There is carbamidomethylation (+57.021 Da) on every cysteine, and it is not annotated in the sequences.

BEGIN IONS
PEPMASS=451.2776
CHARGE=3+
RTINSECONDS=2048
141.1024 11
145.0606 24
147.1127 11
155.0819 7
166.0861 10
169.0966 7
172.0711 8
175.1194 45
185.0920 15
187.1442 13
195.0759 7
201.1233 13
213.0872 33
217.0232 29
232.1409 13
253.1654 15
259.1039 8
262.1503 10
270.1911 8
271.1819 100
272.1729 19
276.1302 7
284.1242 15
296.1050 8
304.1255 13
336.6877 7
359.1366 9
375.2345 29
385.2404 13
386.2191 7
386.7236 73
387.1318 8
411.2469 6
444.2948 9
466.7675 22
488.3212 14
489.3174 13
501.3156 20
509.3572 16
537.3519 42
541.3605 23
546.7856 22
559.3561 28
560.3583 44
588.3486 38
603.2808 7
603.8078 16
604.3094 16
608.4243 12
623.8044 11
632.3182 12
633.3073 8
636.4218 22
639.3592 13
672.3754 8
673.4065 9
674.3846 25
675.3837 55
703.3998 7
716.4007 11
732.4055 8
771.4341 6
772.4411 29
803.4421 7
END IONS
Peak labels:
ion	m/z
y1+	175.1194
b2-NH3+	253.1654
b2+	270.1911
y4+	444.2948
y5+	501.3156
a5+	509.3572
b5+	537.3519
y6+	588.3486
a6+	608.4243
b6+	636.4218
y7+	716.4007
Match: LRPGIVQSGGIVR
Match probability: 99%
Modified residues: none; Molecular formula: C59H106N20O16; Theoretical neutral mass: 1350.8096 Da; Precursor mass error: +1.0 ppm; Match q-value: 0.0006; Measured neutral mass: 1350.811 Da; Order taken from the database: L1-R2, P3-I5, G10-V12

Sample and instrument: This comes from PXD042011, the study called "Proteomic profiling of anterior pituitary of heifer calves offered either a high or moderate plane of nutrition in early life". Sampled organism(s): Bos taurus. Experimental condition: material: anterior pituitary; time: 21 weeks of age. The digestion used trypsin. Spectra were acquired by HCD fragmentation; the instrument was Q Exactive HF.